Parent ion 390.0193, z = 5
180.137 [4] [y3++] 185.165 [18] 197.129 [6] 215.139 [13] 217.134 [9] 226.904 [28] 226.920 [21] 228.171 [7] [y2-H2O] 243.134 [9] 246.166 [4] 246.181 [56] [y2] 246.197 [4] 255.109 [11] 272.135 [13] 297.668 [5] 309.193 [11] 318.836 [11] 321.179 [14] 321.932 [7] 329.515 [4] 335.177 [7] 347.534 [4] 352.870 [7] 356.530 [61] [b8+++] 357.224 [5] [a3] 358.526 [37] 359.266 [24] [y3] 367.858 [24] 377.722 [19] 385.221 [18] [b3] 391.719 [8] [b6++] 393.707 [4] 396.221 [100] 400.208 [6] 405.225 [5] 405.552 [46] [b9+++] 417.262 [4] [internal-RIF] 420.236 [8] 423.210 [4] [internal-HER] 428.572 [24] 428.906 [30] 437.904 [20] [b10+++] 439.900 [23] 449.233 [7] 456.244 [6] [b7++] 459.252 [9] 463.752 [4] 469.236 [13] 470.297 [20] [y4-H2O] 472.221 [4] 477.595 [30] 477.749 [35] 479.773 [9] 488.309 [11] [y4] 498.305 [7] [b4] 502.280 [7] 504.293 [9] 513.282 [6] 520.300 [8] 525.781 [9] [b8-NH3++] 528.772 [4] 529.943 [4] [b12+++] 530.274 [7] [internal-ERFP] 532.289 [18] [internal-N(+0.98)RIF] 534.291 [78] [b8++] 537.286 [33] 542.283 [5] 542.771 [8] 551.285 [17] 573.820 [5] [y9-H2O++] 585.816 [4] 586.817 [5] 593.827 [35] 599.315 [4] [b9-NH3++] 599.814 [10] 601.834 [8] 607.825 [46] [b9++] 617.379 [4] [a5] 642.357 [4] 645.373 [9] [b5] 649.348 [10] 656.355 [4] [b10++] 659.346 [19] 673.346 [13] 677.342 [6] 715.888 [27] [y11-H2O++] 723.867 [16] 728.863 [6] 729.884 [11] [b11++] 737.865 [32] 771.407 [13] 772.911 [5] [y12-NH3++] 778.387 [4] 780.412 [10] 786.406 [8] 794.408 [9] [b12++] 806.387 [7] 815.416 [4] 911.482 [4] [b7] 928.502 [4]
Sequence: IN(+0.98)RIFHERFPFELVK (95%)
Error: +1.4 ppm
Measured neutral mass: 1945.060 Da

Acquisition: Cleavage enzyme: trypsin. Acquired on Orbitrap Exploris 480 with HCD.